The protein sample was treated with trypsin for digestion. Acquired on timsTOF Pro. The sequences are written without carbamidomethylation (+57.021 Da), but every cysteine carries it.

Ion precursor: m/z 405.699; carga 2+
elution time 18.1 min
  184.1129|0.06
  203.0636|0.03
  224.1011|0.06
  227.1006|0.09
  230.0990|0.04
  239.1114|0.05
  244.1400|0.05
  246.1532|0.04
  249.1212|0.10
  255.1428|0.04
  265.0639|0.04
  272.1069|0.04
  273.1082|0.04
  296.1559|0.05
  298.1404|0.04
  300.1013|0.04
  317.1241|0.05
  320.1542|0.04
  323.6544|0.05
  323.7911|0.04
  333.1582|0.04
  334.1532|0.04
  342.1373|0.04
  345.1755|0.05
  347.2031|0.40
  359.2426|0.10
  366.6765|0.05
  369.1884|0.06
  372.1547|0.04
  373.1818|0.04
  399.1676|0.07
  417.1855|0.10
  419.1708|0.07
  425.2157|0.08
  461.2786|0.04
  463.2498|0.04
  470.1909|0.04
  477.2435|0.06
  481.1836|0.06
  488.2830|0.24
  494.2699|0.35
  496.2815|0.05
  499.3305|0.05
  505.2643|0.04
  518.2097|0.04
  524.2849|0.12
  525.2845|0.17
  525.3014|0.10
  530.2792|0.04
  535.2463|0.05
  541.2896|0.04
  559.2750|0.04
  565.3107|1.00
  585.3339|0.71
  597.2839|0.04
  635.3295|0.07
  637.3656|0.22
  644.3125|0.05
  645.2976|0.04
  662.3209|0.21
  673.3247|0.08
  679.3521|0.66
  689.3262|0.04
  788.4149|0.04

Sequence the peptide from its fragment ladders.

The precursor at m/z 405.699 with charge 2+ has a neutral mass of 809.383 Da.

Reading from the C-terminal end, the y series starts at water plus a proton (19.018):
y2 246.1532: +227.1354 = perhaps A + R, or L/I + N, or Q + V (order unknown)
y3 347.2031: +101.0499 = T
y4 494.2699: +147.0668 = F
y5 565.3107: +71.0408 = A
y6 679.3521: +114.0414 = N
Interval from the last y ion to the full peptide (MH+): 131.04 = M

Combined: MNAFT<227.1354>. These steps give only the mass of each gap.

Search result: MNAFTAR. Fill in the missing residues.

Gap 227.1354 -> AR (227.138)
Its calculated mass is 809.385 Da, and the precursor gives 809.383.

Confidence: firm
Peaks accounted for:
246.1532: y2
249.1212: int FT
300.1013: b3-NH3
317.1241: b3
347.2031: y3
477.2435: y4-NH3
494.2699: y4
565.3107: y5
662.3209: y6-NH3
679.3521: y6